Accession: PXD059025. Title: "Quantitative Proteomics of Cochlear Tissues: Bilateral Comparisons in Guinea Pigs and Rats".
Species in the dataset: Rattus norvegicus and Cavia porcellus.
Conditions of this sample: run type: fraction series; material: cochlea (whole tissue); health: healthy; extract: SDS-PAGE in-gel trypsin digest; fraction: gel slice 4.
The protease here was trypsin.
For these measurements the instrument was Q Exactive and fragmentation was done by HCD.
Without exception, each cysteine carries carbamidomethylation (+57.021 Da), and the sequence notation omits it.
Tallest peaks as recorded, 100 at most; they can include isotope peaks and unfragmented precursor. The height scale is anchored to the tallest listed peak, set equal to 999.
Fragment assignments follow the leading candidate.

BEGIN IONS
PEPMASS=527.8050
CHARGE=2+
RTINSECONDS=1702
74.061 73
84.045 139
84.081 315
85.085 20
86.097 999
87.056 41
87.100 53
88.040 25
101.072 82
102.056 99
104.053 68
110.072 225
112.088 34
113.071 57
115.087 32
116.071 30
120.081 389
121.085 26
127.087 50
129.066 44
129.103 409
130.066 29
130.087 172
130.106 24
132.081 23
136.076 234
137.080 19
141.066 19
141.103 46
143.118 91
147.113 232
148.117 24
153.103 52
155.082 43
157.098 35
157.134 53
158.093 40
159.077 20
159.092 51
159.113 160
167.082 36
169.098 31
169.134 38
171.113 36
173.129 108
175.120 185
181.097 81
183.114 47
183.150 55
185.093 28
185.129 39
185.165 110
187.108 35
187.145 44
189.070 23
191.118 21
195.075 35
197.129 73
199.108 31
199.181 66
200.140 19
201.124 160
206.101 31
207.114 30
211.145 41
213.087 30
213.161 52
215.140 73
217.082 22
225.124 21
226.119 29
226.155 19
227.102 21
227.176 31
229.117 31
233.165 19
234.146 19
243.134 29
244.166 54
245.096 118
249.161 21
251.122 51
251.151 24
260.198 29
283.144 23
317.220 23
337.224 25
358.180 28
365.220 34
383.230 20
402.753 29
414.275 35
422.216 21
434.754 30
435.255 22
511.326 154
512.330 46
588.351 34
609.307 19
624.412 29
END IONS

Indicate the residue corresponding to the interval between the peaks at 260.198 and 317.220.
The peaks are 57.022 apart, matching glycine (G) with residue mass 57.021.

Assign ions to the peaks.
mz,ion
147.113,y1
260.198,y2
317.220,y3
414.275,y4
511.326,y5
624.412,y6
434.754,y8^2
187.108,b2
129.103,y1-H2O
130.087,y1-NH3
402.753,y8-CH4SO^2
169.098,b2-H2O
159.113,a2
358.180,int PM[Oxidation]I
365.220,int IPPG
609.307,int PM[Oxidation]IPPG
84.081,K-NH3 immonium
86.097,L/I immonium
104.053,M immonium
85.085,K-NH3 immonium iso1
87.100,L/I immonium iso1
130.106,y1-H2O iso1
148.117,y1 iso1
435.255,y8^2 iso1
512.330,y5 iso1

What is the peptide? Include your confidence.
SVPM[Oxidation]IPPGIK (0.99)

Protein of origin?
Lumican (LUM, A0A286XVU9, Cavia porcellus), residues 62 to 71.

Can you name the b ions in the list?
b2.

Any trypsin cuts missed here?
None.

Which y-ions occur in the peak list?
y1, y2, y3, y4, y5, y6 and y8.